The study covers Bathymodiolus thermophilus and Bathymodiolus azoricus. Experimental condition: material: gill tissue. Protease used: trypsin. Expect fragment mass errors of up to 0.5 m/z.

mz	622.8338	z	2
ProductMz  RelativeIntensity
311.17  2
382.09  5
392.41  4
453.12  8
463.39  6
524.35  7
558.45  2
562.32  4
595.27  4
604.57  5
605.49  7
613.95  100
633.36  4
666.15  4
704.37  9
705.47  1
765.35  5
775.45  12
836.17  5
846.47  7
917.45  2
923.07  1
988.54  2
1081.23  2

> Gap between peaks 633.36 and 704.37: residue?
A residue mass of 71.04, that of alanine (A), matches the observed gap of 71.01.

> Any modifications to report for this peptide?
No modifications to list.

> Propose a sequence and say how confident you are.
#1 QQAAAAAAVASASK: 0.99

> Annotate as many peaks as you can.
[(613.95, "parent-H2O++"), (775.45, "y9"), (704.37, "y8"), (453.12, "b5-NH3"), (846.47, "y10"), (524.35, "b6-NH3"), (463.39, "y5"), (765.35, "b9-NH3"), (382.09, "b4-NH3"), (392.41, "y4"), (595.27, "b7-NH3"), (562.32, "y6"), (633.36, "y7"), (988.54, "y12"), (311.17, "b3-NH3"), (705.47, "y8 M+1")]

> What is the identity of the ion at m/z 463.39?
You are looking at y5 at m/z 463.39, which corresponds to the last 5 residues (ASASK), charge 1+.

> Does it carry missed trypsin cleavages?
None present.